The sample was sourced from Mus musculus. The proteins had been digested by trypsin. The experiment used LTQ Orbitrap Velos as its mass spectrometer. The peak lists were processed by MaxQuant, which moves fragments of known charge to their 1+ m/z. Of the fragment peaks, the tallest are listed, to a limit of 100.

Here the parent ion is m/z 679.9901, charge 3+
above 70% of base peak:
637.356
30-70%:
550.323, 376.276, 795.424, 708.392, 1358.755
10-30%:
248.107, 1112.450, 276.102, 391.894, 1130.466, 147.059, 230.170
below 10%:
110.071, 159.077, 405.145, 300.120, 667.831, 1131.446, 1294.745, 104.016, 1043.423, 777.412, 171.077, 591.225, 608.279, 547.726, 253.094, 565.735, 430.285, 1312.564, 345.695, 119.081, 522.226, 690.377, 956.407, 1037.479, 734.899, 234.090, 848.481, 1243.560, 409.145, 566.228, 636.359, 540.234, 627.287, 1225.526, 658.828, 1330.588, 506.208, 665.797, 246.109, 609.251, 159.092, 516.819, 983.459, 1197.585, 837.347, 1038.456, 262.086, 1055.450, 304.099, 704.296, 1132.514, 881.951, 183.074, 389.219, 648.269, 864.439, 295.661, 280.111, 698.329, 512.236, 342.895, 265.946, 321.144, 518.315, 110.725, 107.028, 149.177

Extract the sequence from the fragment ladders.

With m/z 679.9901 and charge 3+, the precursor has a neutral mass of 2036.948 Da.

Stepping through the y ions from the C-terminus, beginning from water plus a proton (19.018):
y1 376.276: +357.258 = K(+229.16)
y2 550.323: +174.047 = C(+71.04)
y3 637.356: +87.033 = S
y4 708.392: +71.036 = A
y5 795.424: +87.032 = S
y? 1197.585: +402.161 = a gap that this step does not resolve
Final y -> MH+: 840.37 = a gap that this step does not resolve

b series, read from the N-terminus, beginning at a proton (1.007):
b2 276.102: +275.095 = a gap, perhaps C(+71.04) + T, or M(+15.99) + Q
b3 405.145: +129.043 = E
b4 591.225: +186.080 = W
b5 704.296: +113.071 = L/I
b? 1043.423: +339.127 = a gap that this step does not resolve
b? 1130.466: +87.043 = S
b? 1243.560: +113.094 = L/I
b? 1330.588: +87.028 = S

b 704.296 plus y 1197.585 differs from the neutral mass plus two protons by 137.08 = H
b 1043.423 plus y 1197.585 differs from the neutral mass plus two protons by 202.04 = a gap, perhaps D + S

Sequence with mass gaps: [275.095 Da]EWLH[202.04 Da]SLSASC(pam)K(tmt). Any L could be I.

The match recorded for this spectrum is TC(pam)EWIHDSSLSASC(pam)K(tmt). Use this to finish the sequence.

275.095 Da is TC(pam), whose residues add up to 275.094.
202.04 Da is DS, whose residues add up to 202.059.
The whole peptide comes to 2036.950 Da, against 2036.948 measured.

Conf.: 99%
Peak labels: 637.356: y3+; 550.323: y2+; 376.276: y1+; 795.424: y5+; 708.392: y4+; 248.107: a2+; 1112.450: b9-H2O+; 276.102: b2+; 1130.466: b9+; 230.170: tag ion; 110.071: H immonium; 159.077: internal-SA; 405.145: b3+; 667.831: y10++; 1043.423: b8+; 777.412: y5-H2O+; 591.225: b4+; 253.094: internal-HD; 565.735: b9++; 1312.564: b11-H2O+; 345.695: y4-H2O++; 522.226: b8++; 690.377: y4-H2O+; 956.407: b7+; 234.090: internal-SC(pam)-CO; 1243.560: b10+; 1225.526: b10-H2O+; 658.828: y10-H2O++; 1330.588: b11+; 665.797: b11++; 246.109: internal-SAS; 159.092: W immonium; 1197.585: y9+; 262.086: internal-SC(pam); 304.099: internal-C(pam)E; 704.296: b5+; 881.951: y13++